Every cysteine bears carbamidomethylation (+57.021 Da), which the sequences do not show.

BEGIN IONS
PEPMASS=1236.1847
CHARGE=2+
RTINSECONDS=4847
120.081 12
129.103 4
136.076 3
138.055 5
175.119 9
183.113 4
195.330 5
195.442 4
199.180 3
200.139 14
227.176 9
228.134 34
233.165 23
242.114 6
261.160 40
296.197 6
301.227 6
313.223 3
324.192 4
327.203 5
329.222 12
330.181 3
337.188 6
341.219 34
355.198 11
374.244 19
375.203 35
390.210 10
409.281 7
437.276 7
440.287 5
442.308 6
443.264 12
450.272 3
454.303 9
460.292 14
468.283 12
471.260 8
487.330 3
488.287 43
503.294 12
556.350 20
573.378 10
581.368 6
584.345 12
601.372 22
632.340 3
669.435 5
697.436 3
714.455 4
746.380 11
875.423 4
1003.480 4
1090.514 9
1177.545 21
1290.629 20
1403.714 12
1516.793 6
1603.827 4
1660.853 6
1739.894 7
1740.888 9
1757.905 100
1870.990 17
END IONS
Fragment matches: 175.119 y1 +R, 390.210 y4 +GSA, 503.294 y5 +I, 632.340 y6 +E, 746.380 y7 +N, 875.423 y8 +E, 1003.480 y9 +Q, 1090.514 y10 +S, 1177.545 y11 +S, 1290.629 y12 +I, 1403.714 y13 +I, 1516.793 y14 +L, 1603.827 y15 +S, 1660.853 y16 +G, 1757.905 y17 +P, 1870.990 y18 +L, 261.160 b2 +IF, 374.244 b3 +L, 488.287 b4 +N, 601.372 b5 +I, 714.455 b6 +L, 1739.894 y17-H2O, 1740.888 y17-NH3, 471.260 b4-NH3, 584.345 b5-NH3, 697.436 b6-NH3, 233.165 a2, 460.292 a4, 573.378 a5, 199.180 IL-CO internal, 200.139 LN-CO internal, 227.176 IL internal, 228.134 LN internal, 242.114 PGS internal, 341.219 LNI internal, 355.198 LPGS internal, 375.203 FLN internal, 454.303 LNIL internal, 468.283 PGSLI internal, 581.368 PGSLII internal, 120.081 imm. F
Match: IFLNILPGSLIISSQENEIGSAR
ID confidence: 0.99
Calculated monoisotopic mass: 2470.3431 Da
Precursor mass error: +4.7 ppm
Explained intensity: 82%
Bond coverage: 19 of 22
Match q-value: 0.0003
From protein: Beta sliding clamp (dnaN, Q73R60)
Organism: Treponema denticola
Measured neutral mass: 2470.355 Da
Stretches of unproven order: I1-F2, G20-A22

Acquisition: Sample source (organism): Treponema denticola ATCC 35405. The sample: strain: ATCC 35405. Proteins were proteolysed with trypsin. MS instrument: Q Exactive | fragmentation: HCD.